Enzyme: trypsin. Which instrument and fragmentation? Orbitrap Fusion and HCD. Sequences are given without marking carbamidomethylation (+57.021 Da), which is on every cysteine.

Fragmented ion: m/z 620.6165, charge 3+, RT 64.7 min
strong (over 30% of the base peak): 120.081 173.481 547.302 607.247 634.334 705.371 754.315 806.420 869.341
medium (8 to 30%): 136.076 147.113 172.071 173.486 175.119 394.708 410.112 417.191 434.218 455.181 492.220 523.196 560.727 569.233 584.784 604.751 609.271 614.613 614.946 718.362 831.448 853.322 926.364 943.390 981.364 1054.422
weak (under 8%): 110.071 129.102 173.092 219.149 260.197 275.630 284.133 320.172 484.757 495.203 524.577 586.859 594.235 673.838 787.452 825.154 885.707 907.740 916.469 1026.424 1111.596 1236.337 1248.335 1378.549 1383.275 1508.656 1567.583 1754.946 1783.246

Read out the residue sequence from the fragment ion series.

The precursor has m/z 620.6165 and charge 3+, which gives a neutral mass of 1858.828 Da.

The y ladder begins at 19.018 (water plus a proton) and is read from the C-terminus:
y1 175.119: +156.101 = R
y3 434.218: +259.099 = a gap that could be C(+57.02) + V, or M + Q
y4 547.302: +113.084 = L/I
y5 634.334: +87.032 = S
y6 705.371: +71.037 = A
y7 806.420: +101.049 = T
Last y -> MH+ (whole peptide): 1053.41 = a gap of unknown composition

b ions, from the N-terminus, starting at a proton (1.007):
b2 320.172: +319.165 = a gap that could be R + Y
b4 492.220: +172.048 = a gap that could be D + G
b5 607.247: +115.027 = D
b6 754.315: +147.068 = F
b7 869.341: +115.026 = D
b8 926.364: +57.023 = G
b9 1054.422: +128.058 = Q

That gives (319.165 Da)(172.048 Da)DFDGQTASL(259.099 Da)R; these steps do not settle the rest. Leu and Ile weigh the same, so both are written L.

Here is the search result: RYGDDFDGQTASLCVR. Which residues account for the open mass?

- RY: calculated 319.164, observed 319.165
- GD: calculated 172.048, observed 172.048
- C[Carbamidomethyl]V: calculated 259.099, observed 259.099
Peptide mass: 1858.827 Da (calculated).

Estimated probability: 0.99
Marked peaks:
Imm-F	120.081
Imm-Y	136.076
internal TA	173.092
y1+	175.119
b2+	320.172
y7-H2O++	394.708
y3-NH3+	417.191
y3+	434.218
b4+	492.220
y4+	547.302
b10-H2O++	569.233
b11-H2O++	604.751
b5+	607.247
parent-H2O+++	614.613
parent-NH3+++	614.946
y5+	634.334
y6+	705.371
b6+	754.315
y7+	806.420
b7+	869.341
y8-H2O+	916.469
b8+	926.364
a9+	1026.424
b9+	1054.422